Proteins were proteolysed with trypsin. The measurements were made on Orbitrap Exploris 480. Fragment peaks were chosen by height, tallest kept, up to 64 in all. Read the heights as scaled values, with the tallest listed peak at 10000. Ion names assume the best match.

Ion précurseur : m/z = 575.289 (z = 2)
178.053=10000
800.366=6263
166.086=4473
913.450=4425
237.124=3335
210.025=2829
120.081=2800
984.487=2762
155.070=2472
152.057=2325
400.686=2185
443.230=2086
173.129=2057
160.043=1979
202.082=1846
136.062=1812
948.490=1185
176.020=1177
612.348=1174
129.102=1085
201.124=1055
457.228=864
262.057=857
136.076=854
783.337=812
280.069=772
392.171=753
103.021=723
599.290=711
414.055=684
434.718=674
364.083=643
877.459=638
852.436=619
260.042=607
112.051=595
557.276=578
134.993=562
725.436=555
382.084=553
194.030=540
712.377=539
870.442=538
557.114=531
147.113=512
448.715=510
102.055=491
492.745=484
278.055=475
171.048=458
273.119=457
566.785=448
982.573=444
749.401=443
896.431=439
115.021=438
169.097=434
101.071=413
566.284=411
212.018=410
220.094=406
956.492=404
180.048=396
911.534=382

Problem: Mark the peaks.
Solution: 101.071 -> Imm-Q; 120.081 -> Imm-F; 166.086 -> y1; 202.082 -> b2; 237.124 -> y2; 273.119 -> b3; 392.171 -> b7-NH3(2+); 400.686 -> b7(2+); 448.715 -> b8-NH3(2+); 457.228 -> b8(2+); 492.745 -> b9(2+); 557.276 -> b5; 566.284 -> parent-H2O(2+); 566.785 -> parent-H2O(2+) 13C; 749.401 -> y6; 783.337 -> b7-NH3; 800.366 -> b7; 877.459 -> y7; 896.431 -> b8-NH3; 913.450 -> b8; 948.490 -> y8; 956.492 -> a9; 984.487 -> b9

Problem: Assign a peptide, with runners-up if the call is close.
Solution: SNAQRQDIAF
Chance of being right: 0.99
Could also be: none

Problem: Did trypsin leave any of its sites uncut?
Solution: Yes, 1: after R5.

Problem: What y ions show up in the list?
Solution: y1, y2, y6, y7 and y8.

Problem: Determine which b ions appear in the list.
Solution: b2, b3, b5, b7, b8 and b9.

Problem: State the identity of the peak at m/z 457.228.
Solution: m/z 457.228: b8(2+), the first 8 residues (SNAQRQDI), charge 2+.